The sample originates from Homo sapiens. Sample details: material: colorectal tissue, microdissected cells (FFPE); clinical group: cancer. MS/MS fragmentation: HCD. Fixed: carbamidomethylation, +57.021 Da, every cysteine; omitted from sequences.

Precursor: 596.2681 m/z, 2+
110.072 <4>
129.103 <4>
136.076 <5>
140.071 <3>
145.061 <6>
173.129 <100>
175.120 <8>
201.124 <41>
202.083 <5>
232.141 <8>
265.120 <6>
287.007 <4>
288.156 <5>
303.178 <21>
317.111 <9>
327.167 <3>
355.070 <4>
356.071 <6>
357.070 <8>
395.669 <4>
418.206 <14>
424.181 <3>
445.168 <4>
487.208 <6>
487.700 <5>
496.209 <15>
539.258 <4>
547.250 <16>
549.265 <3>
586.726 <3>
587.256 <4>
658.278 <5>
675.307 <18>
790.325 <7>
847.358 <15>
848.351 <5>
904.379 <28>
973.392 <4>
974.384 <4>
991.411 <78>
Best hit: SLSGGDQEDAGR [99%]
Calculated monoisotopic mass: 1190.5164 Da
Error: +4.4 ppm
Share of listed intensity explained: 86%
Bonds covered: 10 of 11
Protein's organism: Homo sapiens
Measured neutral mass: 1190.522 Da
Stretches of unproven order: S1-L2
Explained peaks:
110.072 <4> n/a
129.103 <4> n/a
136.076 <5> n/a
140.071 <3> n/a
145.061 <6> int SG
173.129 <100> a2
175.120 <8> y1
201.124 <41> b2
202.083 <5> int SGG
232.141 <8> y2
265.120 <6> n/a
287.007 <4> n/a
288.156 <5> b3
303.178 <21> y3
317.111 <9> int SGGD
327.167 <3> b4-H2O
355.070 <4> n/a
356.071 <6> n/a
357.070 <8> n/a
395.669 <4> y7++
418.206 <14> y4
424.181 <3> y8++
445.168 <4> n/a
487.208 <6> y10-H2O++
487.700 <5> y10-NH3++
496.209 <15> y10++
539.258 <4> n/a
547.250 <16> y5
549.265 <3> n/a
586.726 <3> n/a
587.256 <4> prec-H2O++
658.278 <5> y6-NH3
675.307 <18> y6
790.325 <7> n/a
847.358 <15> y8
848.351 <5> n/a
904.379 <28> y9
973.392 <4> y10-H2O
974.384 <4> y10-NH3
991.411 <78> y10